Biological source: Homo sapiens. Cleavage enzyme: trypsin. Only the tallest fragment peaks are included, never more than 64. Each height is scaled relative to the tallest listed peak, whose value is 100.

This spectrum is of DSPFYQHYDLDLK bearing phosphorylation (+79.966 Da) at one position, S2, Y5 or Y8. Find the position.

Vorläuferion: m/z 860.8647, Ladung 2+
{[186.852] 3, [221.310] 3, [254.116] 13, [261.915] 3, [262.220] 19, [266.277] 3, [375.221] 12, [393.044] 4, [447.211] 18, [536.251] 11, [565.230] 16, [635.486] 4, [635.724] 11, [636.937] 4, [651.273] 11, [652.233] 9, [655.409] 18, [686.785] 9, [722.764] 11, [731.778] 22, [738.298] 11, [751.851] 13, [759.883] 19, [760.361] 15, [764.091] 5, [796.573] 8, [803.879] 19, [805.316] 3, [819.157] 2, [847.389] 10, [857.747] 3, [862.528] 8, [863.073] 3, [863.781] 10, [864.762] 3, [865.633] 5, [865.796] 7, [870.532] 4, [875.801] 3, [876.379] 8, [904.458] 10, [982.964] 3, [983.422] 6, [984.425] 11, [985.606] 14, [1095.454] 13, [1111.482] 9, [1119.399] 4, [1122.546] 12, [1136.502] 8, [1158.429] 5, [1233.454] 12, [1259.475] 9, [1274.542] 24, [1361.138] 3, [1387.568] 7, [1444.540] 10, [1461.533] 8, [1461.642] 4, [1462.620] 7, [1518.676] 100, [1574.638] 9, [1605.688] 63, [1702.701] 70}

Compatible with b6 at 738.298, y7 at 983.422 and y8 at 1111.482: Y8. Not compatible: Y5. Modification at Y8 explains b6 at 738.298, y9 at 1274.542 and y11 at 1518.676; modification at S2 does not. site: Y8 | peptide: DSPFYQHY[+79.9663]DLDLK.

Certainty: confident
Peak assignments: 375.221 [y3], 983.422 [y7], 1111.482 [y8], 1274.542 [y9], 1518.676 [y11], 1605.688 [y12], 738.298 [b6], 1461.533 [b11], 1574.638 [b12], 722.764 [b11-NH3++], 536.251 [internal-PFYQ]